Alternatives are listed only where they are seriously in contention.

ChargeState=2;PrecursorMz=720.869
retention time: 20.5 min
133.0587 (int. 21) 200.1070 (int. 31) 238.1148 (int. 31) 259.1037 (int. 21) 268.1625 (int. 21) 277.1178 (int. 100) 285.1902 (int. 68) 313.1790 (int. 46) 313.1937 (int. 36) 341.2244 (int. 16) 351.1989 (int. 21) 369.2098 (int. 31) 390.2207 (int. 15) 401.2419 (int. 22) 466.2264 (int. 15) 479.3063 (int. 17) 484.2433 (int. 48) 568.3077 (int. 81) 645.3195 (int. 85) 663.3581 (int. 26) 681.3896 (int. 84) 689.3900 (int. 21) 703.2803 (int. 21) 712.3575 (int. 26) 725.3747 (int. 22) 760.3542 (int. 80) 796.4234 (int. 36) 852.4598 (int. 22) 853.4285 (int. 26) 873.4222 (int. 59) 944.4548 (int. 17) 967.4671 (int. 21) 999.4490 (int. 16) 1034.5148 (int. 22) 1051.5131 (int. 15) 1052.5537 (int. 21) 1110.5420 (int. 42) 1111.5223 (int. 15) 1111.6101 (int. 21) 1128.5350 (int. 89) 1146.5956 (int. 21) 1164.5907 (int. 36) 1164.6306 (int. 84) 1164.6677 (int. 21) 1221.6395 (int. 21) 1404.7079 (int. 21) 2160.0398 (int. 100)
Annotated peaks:
133.06: y1 +N
277.12: y3 +GS
645.32: y7
760.35: y8 +D
873.42: y9 +I
944.45: y10 +A
1128.54: y12 +PS
568.31: b7
681.39: b8 +I
796.42: b9 +D
853.43: b10 +G
1164.63: b13 +PTI
1221.64: b14 +G
259.10: y3-H2O
1110.54: y12-H2O
1111.52: y12-NH3
1146.60: b13-H2O
712.36: parent-NH3++
268.16: int(GLP)
369.21: int(LPSA)
Plausible peptides:
#1 AAGLPSAIDGPTIGSN (99%)
Modified residues: none; Elemental formula: C61H101N17O23; Monoisotopic mass: 1439.7256 Da; Intensity explained: 55%; Peptide ends: one end was not made by the enzyme

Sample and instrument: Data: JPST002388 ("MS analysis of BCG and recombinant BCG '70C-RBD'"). The study checks expression of a recombinant fusion protein (MPB70 C-terminal region with the SARS-CoV-2 spike receptor-binding domain) in Mycobacterium bovis BCG. Culture filtrate and cell lysate of parental BCG and recombinant BCG 70C-RBD were separated by SDS-PAGE, and bands near 40 and 60 kDa were analysed by LC-MS/MS. Recorded for this sample: organism: Mycobacterium bovis BCG; medium: Sauton medium; extract: SDS-PAGE gel band, in-gel trypsin digest. The peptides come from proteins digested with trypsin. The peptides were measured on TripleTOF 5600.